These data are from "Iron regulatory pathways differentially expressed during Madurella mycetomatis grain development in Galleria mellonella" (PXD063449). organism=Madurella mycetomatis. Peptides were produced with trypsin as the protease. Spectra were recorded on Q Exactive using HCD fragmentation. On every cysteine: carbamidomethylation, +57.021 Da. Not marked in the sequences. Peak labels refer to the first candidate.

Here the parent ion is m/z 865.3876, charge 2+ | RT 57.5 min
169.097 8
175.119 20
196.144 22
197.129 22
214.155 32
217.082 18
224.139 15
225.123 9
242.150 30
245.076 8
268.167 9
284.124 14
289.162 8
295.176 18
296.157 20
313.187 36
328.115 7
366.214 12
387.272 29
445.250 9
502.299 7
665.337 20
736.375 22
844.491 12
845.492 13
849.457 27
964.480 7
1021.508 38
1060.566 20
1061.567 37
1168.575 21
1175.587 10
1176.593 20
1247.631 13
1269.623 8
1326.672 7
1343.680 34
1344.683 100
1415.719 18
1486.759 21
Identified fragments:
175.119,y1
217.082,b2
289.162,y3
328.115,b3-H2O
445.250,y5
665.337,y7
736.375,y8
849.457,y9
964.480,y10
1021.508,y11
1168.575,y12
1269.623,y13
Putative peptide: TDEDTFGDLAGYGVGGR [very strong, 99%]
Modified residues: none
Precursor error: +0.9 ppm
Cleavages seen: 11 of 16
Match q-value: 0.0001
Protein's organism: Madurella mycetomatis
Another precursor seems to contribute: QLAAPADSETLQDLVR [z=2] - b2 242.150, b3 313.187, y3 387.272, y4 502.299, y7 844.491, y9 1060.566, y10 1175.587, y12 1343.680